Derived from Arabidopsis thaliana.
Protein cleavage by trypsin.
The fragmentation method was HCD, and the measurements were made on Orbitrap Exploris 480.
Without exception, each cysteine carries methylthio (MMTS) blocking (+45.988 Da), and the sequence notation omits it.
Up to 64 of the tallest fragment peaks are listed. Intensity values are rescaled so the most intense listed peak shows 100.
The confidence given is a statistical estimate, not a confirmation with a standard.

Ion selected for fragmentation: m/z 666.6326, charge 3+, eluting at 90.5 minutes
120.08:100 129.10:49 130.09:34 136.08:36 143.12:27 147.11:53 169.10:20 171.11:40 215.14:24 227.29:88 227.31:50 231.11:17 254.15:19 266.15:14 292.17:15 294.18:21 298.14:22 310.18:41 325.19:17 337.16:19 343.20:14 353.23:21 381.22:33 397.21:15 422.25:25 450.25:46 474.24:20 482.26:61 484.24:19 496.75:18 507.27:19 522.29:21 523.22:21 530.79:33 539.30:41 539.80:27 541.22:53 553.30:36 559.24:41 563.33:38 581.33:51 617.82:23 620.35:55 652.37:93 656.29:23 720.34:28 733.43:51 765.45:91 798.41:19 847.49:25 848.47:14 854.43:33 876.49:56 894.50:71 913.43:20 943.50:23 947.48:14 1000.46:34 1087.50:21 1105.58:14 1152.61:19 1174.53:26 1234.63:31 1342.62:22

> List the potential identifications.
{"PAESSSPPASSSDFEDLFK": "90%"}

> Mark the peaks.
immonium F: 120.08
y_1-H2O: 129.10
y_1-NH3: 130.09
y_1: 147.11
b_2: 169.10
internal PPA: 266.15
y_2: 294.18
b_3: 298.14
y_4: 522.29
b_6-H2O: 541.22
b_6: 559.24
b_7: 656.29
y_13^2: 720.34
y_6: 798.41
y_7: 913.43
y_8: 1000.46
y_9: 1087.50
y_10: 1174.53
y_12: 1342.62

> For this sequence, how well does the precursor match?
The theoretical value, m/z 666.6373, yields a relative error of -7.1 ppm.

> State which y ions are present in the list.
y1, y2, y4, y6, y7, y8, y9, y10, y12 and y13.